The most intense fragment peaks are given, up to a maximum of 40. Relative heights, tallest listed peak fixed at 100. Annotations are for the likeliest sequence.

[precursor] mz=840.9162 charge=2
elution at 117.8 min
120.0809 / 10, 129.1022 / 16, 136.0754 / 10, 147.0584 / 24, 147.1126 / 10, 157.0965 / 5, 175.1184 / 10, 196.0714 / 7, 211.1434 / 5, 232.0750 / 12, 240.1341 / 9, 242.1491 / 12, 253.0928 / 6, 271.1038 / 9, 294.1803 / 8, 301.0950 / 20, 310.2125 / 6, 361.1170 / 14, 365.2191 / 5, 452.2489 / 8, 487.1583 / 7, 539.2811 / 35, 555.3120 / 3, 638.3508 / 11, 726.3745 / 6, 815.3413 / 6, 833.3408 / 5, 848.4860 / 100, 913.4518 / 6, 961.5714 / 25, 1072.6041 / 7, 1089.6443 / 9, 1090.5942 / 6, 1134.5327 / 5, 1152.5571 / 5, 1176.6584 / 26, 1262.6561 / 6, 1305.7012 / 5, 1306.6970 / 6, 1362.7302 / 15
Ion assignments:
y(1)	147.1126
y(2)	294.1803
y(3)	365.2191
y(4)	452.2489
y(5)	539.2811
y(6)	638.3508
y(8)	848.4860
y(9)	961.5714
y(11)	1176.6584
y(12)	1305.7012
y(13)	1362.7302
b(8)	833.3408
y(1)-H2O	129.1022
y(10)-NH3	1072.6041
b(3)-H2O	301.0950
b(5)-H2O	487.1583
b(8)-H2O	815.3413
internal LP	211.1434
internal C(pam)G	232.0750
internal QL	242.1491
internal PLV	310.2125
internal C(pam)GE	361.1170
internal PLVSSA	555.3120
imm(F)	120.0809
y(12)+i	1306.6970
Ranking: {"GSC(pam)GESQLPLVSSAFK": 0.70}
Precursor neutral mass: 1679.818 Da

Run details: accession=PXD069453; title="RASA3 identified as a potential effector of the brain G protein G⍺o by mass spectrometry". Taxonomy: Mus musculus. The sample: material: whole brain lysate immunoprecipitate; treatment: control IgG IP; extract: gel plug in-gel tryptic digest. The protein sample was treated with trypsin for digestion. Run on Q Exactive Plus, fragmented with HCD.